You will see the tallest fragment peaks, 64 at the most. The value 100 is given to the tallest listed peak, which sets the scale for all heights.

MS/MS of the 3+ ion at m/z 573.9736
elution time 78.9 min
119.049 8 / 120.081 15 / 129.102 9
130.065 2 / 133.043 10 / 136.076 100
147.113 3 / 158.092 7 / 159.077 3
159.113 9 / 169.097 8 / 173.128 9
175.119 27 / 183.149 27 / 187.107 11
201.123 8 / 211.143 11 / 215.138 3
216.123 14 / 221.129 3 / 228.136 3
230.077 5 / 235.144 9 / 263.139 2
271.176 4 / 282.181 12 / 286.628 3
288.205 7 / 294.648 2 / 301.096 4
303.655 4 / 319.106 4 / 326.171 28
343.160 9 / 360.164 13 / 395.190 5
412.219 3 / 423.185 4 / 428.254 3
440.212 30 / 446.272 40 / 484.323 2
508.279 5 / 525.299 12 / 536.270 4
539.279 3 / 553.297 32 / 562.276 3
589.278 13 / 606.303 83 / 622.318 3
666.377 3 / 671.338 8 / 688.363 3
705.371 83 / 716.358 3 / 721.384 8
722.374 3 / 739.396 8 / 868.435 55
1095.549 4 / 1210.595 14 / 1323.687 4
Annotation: 175.119 is y_1 +R, 288.205 is y_2 +L, 446.272 is y_4 +GT, 606.303 is y_5 +C(cam), 303.655 is y_5^2, 705.371 is y_6 +V, 868.435 is y_7 +Y, 1095.549 is y_9 +NL, 1210.595 is y_10 +D, 1323.687 is y_11 +L, 187.107 is b_2 +VS, 739.396 is b_7, 158.092 is y_1-NH3, 271.176 is y_2-NH3, 589.278 is y_5-NH3, 294.648 is y_5-H2O^2, 539.279 is y_9-H2O^2, 169.097 is b_2-H2O, 282.181 is b_3-H2O, 721.384 is b_7-H2O, 722.374 is b_7-NH3, 159.113 is a_2, 159.077 is internal GT, 173.128 is internal SI-CO, 183.149 is internal IP-CO, 201.123 is internal SI, 211.143 is internal IP, 215.138 is internal TL, 228.136 is internal NL, 230.077 is internal DN, 235.144 is internal YV-CO, 263.139 is internal YV, 301.096 is internal C(cam)GT-H2O, 319.106 is internal C(cam)GT, 326.171 is internal PLD, 343.160 is internal LDN, 440.212 is internal PLDN, 553.297 is internal PLDNL, 716.358 is internal PLDNLY, 133.043 is C(cam) immonium, 136.076 is Y immonium
Leading candidate: VSIPLDNLYVC(cam)GTLR (prob. 0.99)
Molecular formula: C76H126N20O23S | Protein's organism: Dreissena polymorpha | Neutral mass: 1718.899 Da | Stretches of unproven order: V1-S2, I3-P4, G12-T13

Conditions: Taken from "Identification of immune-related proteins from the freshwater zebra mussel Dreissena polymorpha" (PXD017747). The sample originates from Dreissena polymorpha. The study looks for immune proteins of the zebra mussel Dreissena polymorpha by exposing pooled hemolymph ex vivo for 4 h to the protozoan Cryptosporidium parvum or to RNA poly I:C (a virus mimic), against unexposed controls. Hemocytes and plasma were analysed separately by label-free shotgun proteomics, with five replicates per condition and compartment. The digest was prepared with trypsin. Instrument used: Q Exactive HF.